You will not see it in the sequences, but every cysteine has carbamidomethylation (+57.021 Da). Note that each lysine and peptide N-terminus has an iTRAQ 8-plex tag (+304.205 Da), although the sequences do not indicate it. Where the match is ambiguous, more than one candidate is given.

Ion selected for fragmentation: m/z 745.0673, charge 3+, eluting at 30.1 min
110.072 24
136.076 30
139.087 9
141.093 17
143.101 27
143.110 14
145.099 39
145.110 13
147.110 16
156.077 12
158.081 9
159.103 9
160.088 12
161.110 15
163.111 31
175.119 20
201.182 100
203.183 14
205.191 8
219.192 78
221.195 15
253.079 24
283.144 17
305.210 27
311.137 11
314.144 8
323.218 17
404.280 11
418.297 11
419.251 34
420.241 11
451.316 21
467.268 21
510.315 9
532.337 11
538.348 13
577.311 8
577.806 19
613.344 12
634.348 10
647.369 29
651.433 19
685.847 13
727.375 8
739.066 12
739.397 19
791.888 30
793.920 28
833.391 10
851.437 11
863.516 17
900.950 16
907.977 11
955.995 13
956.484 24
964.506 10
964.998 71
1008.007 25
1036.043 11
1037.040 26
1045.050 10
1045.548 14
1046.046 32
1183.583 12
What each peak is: 451.316 is y1 +K, 538.348 is y2 +S, 651.433 is y3 +I, 863.516 is y5 +PD, 510.315 is y6(2+) +R, 793.920 is y11(2+), 851.437 is y12(2+) +D, 907.977 is y13(2+) +L, 419.251 is b1 +N, 532.337 is b2 +L, 647.369 is b3 +D, 685.847 is b9(2+), 791.888 is b11(2+) +PD, 739.066 is prec-H2O(3+), 739.397 is prec-NH3(3+), 136.076 is imm. Y
Match: NLDSSTYERPDISK
Reliability: near certain
PTMs: only the fixed ones
Molecular formula: C82[13C]14H157N25[15N]2O33
Calculated monoisotopic mass: 2232.1847 Da
Precursor error: -2.1 ppm
Explained intensity: 24%
Backbone bonds with an ion: 8 of 13
Protein's organism: Penaeus vannamei

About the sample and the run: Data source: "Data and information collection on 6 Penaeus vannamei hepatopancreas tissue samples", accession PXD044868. Organism: Penaeus vannamei. Sample details: material: hepatopancreas; treatment: white spot syndrome virus infection; time: 12 h post infection. The proteins had been digested by trypsin. The peptides were measured on Q Exactive HF.